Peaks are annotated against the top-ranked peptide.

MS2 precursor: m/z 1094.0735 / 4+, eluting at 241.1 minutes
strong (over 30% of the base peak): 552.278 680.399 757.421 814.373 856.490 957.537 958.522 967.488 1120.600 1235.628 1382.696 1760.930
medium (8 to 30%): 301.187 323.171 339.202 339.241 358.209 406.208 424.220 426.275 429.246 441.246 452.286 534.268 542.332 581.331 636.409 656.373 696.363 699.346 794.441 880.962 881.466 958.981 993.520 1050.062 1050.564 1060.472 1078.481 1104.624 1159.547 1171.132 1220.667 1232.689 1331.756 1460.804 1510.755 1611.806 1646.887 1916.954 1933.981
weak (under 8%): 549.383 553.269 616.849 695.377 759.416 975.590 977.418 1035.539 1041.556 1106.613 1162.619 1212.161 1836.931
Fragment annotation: 301.19 [y(3)] | 358.21 [y(4)] | 429.25 [y(5)] | 542.33 [y(6)] | 656.37 [y(7)] | 757.42 [y(8)] | 856.49 [y(9)] | 957.54 [y(10)] | 1120.60 [y(11)] | 1235.63 [y(12)] | 1382.70 [y(13)] | 1510.76 [y(14)] | 1611.81 [y(15)] | 1836.93 [y(17)] | 1933.98 [y(18)] | 967.49 [y(18)++] | 426.28 [b(4)] | 636.41 [b(6)] | 975.59 [b(9)] | 1104.62 [b(10)] | 1232.69 [b(11)] | 616.85 [b(11)++] | 1331.76 [b(12)] | 1460.80 [b(13)] | 1646.89 [b(14)] | 1760.93 [b(15)] | 880.96 [b(15)++] | 993.52 [b(17)++] | 1050.06 [b(18)++] | 1106.61 [b(19)++] | 1171.13 [b(20)++] | 1220.67 [b(21)++] | 1916.95 [y(18)-NH3] | 958.98 [y(18)-NH3++] | 1041.56 [b(18)-NH3++] | 1162.62 [b(20)-NH3++] | 323.17 [internal PPQ] | 339.20 [internal PQL] | 339.24 [internal PLK] | 424.22 [internal PPQT] | 452.29 [internal PQLL] | 552.28 [internal PPQTQ] | 581.33 [internal PQLLE] | 680.40 [internal PQLLEV] | 699.35 [internal PPQTQF] | 881.47 [b(15)++ isotope] | 1050.56 [b(18)++ isotope]
Hits:
1) SPLKPLPLEEQVEWNPQLLEVPPQTQFDYTVTNLAGGPK - 0.99
PTMs: none | Molecular formula: C201H310N48O61 | Calculated mass: 4372.2631 Da | Precursor mass error: +0.4 ppm | Bond coverage: 28 of 38 | From protein: Lysophosphatidic acid phosphatase type 6 (ACP6, Q9NPH0) | Residues: 63-101 | Measured neutral mass: 4372.265 Da | Order not shown by the fragments: S1-K4, P5-L6, P7-E9, P16-Q17, P23-Q24, G37-K39

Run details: Taxonomy: Homo sapiens. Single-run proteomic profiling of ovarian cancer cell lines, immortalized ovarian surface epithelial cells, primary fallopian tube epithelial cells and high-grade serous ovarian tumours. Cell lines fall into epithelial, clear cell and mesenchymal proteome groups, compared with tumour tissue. Conditions of this sample: material: high-grade serous ovarian tumour tissue; clinical group: high-grade serous ovarian cancer. Protein cleavage by trypsin. Peptides were fragmented with HCD.